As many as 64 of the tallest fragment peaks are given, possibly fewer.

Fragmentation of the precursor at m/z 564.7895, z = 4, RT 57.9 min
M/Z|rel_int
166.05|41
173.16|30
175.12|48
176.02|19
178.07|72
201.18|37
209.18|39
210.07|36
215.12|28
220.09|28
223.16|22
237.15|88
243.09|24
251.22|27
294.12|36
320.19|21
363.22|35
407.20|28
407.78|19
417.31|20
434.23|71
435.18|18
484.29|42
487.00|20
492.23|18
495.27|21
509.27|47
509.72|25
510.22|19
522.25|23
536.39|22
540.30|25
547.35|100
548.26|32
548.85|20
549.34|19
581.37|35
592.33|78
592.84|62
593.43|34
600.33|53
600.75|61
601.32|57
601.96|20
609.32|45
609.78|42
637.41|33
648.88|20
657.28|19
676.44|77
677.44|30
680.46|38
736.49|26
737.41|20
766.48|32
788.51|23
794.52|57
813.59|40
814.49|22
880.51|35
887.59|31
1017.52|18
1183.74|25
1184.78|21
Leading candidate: [+57.0215]-VHVEDENHISLLHELASTR - 0.25 or VHVE[+57.0215]DENHISLLHELASTR - 0.20 or VH[+57.0215]VEDENHISLLHELASTR - 0.15 or VHVED[+57.0215]ENHISLLHELASTR - 0.05 or none of these - 0.35
Too few site-determining ions to place the modification firmly.
Peak identities, taking the likeliest candidate: 547.35 (y5), 676.44 (y6), 434.23 (y4), 175.12 (y1), 509.27 (b8++), 609.32 (b10++), 813.59 (y7), 294.12 (b2), 880.51 (b7), 363.22 (y3), 637.41 (b5), 766.48 (b6), 548.26 (y5 isotope), 677.44 (y6 isotope), 522.25 (b4), 814.49 (y7 isotope), 417.31 (y4-NH3), 435.18 (y4 isotope), 1017.52 (b8)

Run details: Digestion enzyme: trypsin. Fragmentation | HCD. Fragment m/z values are accurate only to about 0.5.